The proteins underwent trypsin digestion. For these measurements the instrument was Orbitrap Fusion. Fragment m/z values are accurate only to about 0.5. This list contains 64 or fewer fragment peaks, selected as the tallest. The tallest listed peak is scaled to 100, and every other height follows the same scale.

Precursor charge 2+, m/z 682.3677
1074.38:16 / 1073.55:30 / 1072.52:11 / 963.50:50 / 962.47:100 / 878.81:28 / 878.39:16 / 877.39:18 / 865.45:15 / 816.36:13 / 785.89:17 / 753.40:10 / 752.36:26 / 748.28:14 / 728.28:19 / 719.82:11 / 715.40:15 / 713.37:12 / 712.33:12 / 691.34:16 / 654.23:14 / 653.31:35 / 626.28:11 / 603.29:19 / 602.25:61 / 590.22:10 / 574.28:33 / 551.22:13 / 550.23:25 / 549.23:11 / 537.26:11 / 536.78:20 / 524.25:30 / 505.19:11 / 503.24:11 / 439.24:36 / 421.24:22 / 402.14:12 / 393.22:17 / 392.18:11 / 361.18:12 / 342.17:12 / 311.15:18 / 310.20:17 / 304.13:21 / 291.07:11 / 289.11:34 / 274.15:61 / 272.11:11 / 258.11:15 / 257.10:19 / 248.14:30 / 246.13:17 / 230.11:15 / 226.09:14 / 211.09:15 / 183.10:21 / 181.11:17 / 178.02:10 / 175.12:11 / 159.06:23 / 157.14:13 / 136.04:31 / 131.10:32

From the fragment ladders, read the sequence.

The precursor ion (m/z 682.3677, charge 2+) has a neutral mass of 1362.721 Da.

The y-ion series, read from the C-terminus, with a start of 19.018 (water plus a proton):
y2 248.14: +229.12 = tentatively D + N, or K/Q + T, order unknown
y3 361.18: +113.04 = L/I
y4 524.25: +163.07 = Y
y5 653.31: +129.06 = E
y6 752.36: +99.05 = V
y7 865.45: +113.09 = L/I
y8 962.47: +97.02 = P
End of the y ladder to MH+: 401.26 = a gap, left open

b-ion series, N-terminus onward, starting at 1.007 (a proton):
b2 274.15: +273.14 = tentatively C(+57.02) + L/I, or S + W, order unknown
b3 402.14: +127.99 = K/Q

From these steps alone: {273.14}(K/Q)PLVEYL{229.12}. Any L could be I.

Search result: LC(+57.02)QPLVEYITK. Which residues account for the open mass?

Gap 273.14 -> LC(+57.02) (273.115)
Gap 229.12 -> TK (229.143)
Its calculated mass is 1362.722 Da, and the precursor gives 1362.721.

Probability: 99%
Peak annotations: 248.14 (y(2)), 361.18 (y(3)), 524.25 (y(4)), 653.31 (y(5)), 752.36 (y(6)), 865.45 (y(7)), 962.47 (y(8)), 274.15 (b(2)), 402.14 (b(3)), 230.11 (y(2)-H2O), 1072.52 (y(9)-H2O), 1073.55 (y(9)-NH3), 246.13 (a(2)), 136.04 (Imm-Y), 654.23 (y(5) iso1), 753.40 (y(6) iso1), 963.50 (y(8) iso1), 1074.38 (y(9)-NH3 iso1)